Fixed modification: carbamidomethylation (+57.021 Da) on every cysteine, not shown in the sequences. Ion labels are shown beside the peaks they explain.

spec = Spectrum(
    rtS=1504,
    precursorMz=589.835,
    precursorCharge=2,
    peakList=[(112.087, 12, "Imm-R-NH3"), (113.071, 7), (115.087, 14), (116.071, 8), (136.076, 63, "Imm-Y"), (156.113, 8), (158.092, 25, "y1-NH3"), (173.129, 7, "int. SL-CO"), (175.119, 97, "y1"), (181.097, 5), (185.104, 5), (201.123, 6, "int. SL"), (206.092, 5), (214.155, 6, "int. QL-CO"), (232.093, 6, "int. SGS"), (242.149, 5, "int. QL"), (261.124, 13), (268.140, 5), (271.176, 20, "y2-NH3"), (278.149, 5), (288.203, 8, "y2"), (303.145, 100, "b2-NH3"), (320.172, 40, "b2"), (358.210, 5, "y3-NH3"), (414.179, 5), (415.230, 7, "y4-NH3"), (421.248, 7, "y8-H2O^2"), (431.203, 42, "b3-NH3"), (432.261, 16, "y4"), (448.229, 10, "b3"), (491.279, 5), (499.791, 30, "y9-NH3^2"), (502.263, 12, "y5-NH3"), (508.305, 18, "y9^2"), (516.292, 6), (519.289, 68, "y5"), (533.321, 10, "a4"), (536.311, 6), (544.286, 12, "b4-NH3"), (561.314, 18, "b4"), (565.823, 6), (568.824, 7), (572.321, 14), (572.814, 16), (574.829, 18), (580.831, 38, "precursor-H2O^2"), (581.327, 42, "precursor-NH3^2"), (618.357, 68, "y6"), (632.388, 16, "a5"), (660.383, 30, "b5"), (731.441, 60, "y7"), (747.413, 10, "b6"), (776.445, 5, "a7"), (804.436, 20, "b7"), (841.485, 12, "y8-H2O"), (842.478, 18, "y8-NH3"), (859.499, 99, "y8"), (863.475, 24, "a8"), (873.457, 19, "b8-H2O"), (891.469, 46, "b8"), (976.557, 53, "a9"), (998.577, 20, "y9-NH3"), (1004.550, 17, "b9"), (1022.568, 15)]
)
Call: YRQLVSGSLR
Estimated confidence: near certain
Next best: n/a
PTMs: none; Matched intensity: 88%

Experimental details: Sample conditions: run type: standard. Fragmentation used: HCD. Sample: chemically synthesised peptides.